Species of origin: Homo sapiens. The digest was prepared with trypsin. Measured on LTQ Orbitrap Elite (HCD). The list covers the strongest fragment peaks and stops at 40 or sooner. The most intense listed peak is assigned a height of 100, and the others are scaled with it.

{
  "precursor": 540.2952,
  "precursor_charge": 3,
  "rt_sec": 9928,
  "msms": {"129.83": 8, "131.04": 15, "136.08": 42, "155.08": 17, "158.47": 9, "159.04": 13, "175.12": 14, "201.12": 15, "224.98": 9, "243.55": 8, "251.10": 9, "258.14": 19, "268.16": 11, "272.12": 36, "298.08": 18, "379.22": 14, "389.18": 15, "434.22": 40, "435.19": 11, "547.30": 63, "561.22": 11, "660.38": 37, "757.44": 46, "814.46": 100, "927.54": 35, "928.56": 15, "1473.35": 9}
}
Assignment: [+43.0058]-DLYSGLIGPLIVC[+57.0215]R
Confidence: 0.90
Modifications: carbamylation on the N-terminus and carbamidomethylation on C13 | Calculated monoisotopic mass: 1617.8549 Da | Precursor mass error: +5.5 ppm | Explained intensity: 83% | Bonds covered: 10 of 13 | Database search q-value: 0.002 | Protein: Ceruloplasmin (CP, P00450) | Location: 888-901 | Measured neutral mass: 1617.864 Da | Stretches of unproven order: S4-L6, V12-C13
Peak labels: y7+ = 814.46; y4+ = 547.30; y6+ = 757.44; immonium Y = 136.08; y3+ = 434.22; y5+ = 660.38; b2+ = 272.12; y8+ = 927.54; internal SGL = 258.14; internal GP = 155.08; a1+ = 131.04; y6++ = 379.22; y1+ = 175.12; b1+ = 159.04; b3+ = 435.19; internal IGP = 268.16; b5-H2O+ = 561.22; internal YS = 251.10